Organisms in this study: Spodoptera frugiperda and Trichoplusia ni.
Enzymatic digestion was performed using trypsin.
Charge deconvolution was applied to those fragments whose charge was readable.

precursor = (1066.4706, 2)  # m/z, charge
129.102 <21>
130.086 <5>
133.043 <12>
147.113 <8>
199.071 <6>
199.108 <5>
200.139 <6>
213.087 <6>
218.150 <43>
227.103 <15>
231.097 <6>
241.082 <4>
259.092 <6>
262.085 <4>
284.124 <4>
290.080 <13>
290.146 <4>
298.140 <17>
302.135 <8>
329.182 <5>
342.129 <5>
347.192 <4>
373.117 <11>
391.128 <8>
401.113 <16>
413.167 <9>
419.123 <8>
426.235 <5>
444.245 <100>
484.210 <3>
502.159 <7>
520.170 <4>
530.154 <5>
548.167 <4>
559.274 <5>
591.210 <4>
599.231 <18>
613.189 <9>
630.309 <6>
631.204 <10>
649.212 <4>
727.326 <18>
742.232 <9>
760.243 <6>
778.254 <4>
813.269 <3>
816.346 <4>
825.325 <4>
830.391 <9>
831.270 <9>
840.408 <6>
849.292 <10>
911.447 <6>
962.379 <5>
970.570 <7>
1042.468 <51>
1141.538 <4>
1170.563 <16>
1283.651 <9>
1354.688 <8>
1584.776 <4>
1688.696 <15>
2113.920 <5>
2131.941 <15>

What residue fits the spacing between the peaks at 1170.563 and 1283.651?
Gap of 113.088 observed, consistent with residue mass 113.084 for leucine or isoleucine (L/I).

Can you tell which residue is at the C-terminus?
Lysine, symbol K.

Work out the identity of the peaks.
y1+ +K = 147.113, y2+ +A = 218.150, y3+ +E = 347.192, y4+ +P = 444.245, y5+ +D = 559.274, y6+ +A = 630.309, y8+ +AE = 830.391, y10+ +PD = 1042.468, y11+ +K = 1170.563, y12+ +L = 1283.651, y13+ +A = 1354.688, y15+ +TE = 1584.776, b2+ +EE = 259.092, b3+ +C(cam) = 419.123, b4+ +E = 548.167, b5+ +T = 649.212, b6+ +E = 778.254, b7+ +A = 849.292, b8+ +L = 962.379, b15+ = 1688.696, y1-H2O+ = 129.102, y1-NH3+ = 130.086, y2-H2O+ = 200.139, y3-H2O+ = 329.182, y4-H2O+ = 426.235, b2-H2O+ = 241.082, b3-H2O+ = 401.113, b4-H2O+ = 530.154, b5-H2O+ = 631.204, b6-H2O+ = 760.243, a2+ = 231.097, a3+ = 391.128, a4+ = 520.170, precursor+ = 2131.941, int(PE-CO) = 199.108, int(PD) = 213.087, int(PE) = 227.103, int(EC(cam)-CO) = 262.085, int(PDA) = 284.124, int(EC(cam)) = 290.080, int(PEA) = 298.140, int(TEA) = 302.135, int(DPE) = 342.129, int(PDAE) = 413.167, int(PDAEA) = 484.210, int(PDAEAD) = 599.231, imm C(cam) = 133.043

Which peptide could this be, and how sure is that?
EEC(cam)ETEALKPDAEADPEAK, confident, 99%

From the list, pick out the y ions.
y1, y2, y3, y4, y5, y6, y8, y10, y11, y12, y13 and y15.

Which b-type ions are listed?
b2, b3, b4, b5, b6, b7, b8 and b15.

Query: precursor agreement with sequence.
Using the theoretical m/z of 1066.4704, one obtains an error of +0.2 ppm.

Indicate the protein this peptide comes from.
SFRICE_023091 (SFRICE_023091, A0A2H1VZD6, Spodoptera frugiperda), residues 43 to 61; the same sequence is also encoded elsewhere (other genes: 1).